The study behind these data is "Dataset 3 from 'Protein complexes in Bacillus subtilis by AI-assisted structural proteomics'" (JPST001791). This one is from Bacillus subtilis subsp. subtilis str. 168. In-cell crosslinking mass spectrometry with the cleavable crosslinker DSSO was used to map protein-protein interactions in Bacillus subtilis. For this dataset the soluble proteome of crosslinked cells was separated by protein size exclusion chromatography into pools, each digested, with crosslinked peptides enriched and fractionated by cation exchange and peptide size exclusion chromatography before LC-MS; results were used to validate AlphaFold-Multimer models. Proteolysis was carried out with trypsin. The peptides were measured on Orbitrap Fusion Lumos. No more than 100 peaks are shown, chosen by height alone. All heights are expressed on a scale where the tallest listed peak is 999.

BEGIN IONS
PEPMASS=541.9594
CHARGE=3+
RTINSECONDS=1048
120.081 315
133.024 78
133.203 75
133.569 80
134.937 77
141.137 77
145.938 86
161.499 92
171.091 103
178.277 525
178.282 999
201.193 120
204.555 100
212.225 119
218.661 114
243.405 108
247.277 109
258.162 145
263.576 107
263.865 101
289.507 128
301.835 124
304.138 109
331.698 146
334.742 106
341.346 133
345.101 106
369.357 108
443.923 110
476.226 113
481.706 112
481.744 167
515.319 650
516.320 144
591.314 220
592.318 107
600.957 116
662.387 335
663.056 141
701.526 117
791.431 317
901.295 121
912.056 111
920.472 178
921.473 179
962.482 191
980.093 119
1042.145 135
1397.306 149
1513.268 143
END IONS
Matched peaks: F immonium = 120.081, y5^2 = 258.162, y6^2 = 331.698, b8^2 = 481.744, y5 = 515.319, y5 13C = 516.320, b5 = 591.314, b5 13C = 592.318, y6 = 662.387, y7 = 791.431, y8 = 920.472, y8 13C = 921.473, b8 = 962.482
Matches: {"YKGEIIEEFPASLK": "very likely"}
Elemental formula: C76H118N16O23
Theoretical neutral mass: 1622.8556 Da
Precursor mass error: +0.5 ppm
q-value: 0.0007
From protein: Adenylosuccinate synthetase (purA, P29726)
Position in protein: 348-361
Observed mass: 1622.856 Da
Stretches of unproven order: Y1-I5, P10-K14